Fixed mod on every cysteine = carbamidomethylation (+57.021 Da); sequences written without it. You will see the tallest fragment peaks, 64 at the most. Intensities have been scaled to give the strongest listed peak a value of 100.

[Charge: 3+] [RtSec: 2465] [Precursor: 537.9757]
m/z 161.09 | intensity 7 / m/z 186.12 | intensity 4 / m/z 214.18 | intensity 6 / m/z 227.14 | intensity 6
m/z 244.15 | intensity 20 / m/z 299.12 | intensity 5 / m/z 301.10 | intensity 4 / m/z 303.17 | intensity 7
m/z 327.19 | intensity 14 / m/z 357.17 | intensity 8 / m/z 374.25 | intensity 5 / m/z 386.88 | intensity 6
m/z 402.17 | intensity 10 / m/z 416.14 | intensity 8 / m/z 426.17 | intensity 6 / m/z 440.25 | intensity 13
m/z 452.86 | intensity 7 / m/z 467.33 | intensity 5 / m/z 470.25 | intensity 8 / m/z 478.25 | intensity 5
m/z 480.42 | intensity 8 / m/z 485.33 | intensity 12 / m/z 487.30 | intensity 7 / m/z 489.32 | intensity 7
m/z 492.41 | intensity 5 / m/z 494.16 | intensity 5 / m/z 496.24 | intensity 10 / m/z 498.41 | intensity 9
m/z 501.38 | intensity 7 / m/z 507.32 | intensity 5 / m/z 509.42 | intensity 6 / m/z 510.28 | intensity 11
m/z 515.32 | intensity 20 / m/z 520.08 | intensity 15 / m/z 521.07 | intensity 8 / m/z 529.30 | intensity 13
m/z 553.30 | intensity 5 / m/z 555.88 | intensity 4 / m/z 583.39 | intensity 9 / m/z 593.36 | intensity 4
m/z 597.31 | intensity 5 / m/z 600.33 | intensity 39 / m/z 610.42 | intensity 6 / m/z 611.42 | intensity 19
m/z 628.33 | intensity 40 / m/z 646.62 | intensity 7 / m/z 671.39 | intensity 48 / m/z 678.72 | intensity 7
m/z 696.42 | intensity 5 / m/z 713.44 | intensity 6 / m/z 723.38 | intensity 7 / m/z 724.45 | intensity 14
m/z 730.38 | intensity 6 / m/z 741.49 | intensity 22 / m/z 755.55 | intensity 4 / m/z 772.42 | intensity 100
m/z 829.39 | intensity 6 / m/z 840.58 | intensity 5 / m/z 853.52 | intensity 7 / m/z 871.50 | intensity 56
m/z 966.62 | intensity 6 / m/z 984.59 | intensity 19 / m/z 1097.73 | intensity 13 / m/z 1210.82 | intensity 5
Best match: GMNVLLIVTADQLPK
Confidence: 99%
Modifications: none | Chemical formula: C72H126N18O21S | Error: -0.8 ppm | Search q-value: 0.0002
Labelled peaks: 244.15 (y2 +PK), 357.17 (y3 +L), 485.33 (y4 +Q), 600.33 (y5 +D), 671.39 (y6 +A), 772.42 (y7 +T), 386.88 (y7++), 871.50 (y8 +V), 984.59 (y9 +I), 1097.73 (y10 +L), 1210.82 (y11 +L), 303.17 (b3 +GMN), 402.17 (b4 +V), 515.32 (b5 +L), 741.49 (b7 +LI), 840.58 (b8 +V), 227.14 (y2-NH3), 467.33 (y4-H2O), 583.39 (y5-NH3), 853.52 (y8-H2O), 966.62 (y9-H2O), 610.42 (b6-H2O), 611.42 (b6-NH3), 161.09 (a2), 487.30 (a5), 628.33 (b6 or b12++), 724.45 (b14-H2O++ or b7-NH3)

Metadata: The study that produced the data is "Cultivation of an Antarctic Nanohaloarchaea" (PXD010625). Peptides were produced with trypsin as the protease. Acquired on Orbitrap Fusion Lumos. Expect fragment mass errors of up to 0.5 m/z.